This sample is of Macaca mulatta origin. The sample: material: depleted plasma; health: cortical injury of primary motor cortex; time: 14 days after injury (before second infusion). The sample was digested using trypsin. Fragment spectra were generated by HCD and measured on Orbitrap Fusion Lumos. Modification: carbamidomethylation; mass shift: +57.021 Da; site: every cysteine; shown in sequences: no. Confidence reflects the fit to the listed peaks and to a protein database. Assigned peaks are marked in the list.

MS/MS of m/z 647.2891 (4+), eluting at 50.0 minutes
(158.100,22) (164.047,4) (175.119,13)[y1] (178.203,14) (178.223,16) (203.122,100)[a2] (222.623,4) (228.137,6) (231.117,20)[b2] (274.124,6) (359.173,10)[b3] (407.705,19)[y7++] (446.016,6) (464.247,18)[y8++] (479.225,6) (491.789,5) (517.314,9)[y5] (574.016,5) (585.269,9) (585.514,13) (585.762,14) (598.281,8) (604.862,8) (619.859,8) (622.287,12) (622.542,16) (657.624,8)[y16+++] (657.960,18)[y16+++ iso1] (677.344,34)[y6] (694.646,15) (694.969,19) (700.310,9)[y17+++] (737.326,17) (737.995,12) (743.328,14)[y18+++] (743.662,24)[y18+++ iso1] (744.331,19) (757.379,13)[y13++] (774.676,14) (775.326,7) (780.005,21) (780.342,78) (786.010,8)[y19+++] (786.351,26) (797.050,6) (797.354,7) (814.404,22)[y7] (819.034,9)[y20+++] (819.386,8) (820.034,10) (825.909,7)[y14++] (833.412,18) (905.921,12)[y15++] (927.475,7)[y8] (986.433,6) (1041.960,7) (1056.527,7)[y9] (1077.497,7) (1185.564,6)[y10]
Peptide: MVQEQCCHSQLEELHCATGIR
Reliability: 99%
Protein match: Fibulin-1 (FBLN1, F6PLV7) | Residues: 63-83 | Species: Macaca mulatta | Observed mass: 2585.127 Da | Residues whose order the peaks leave open: S9-L11, A17-I20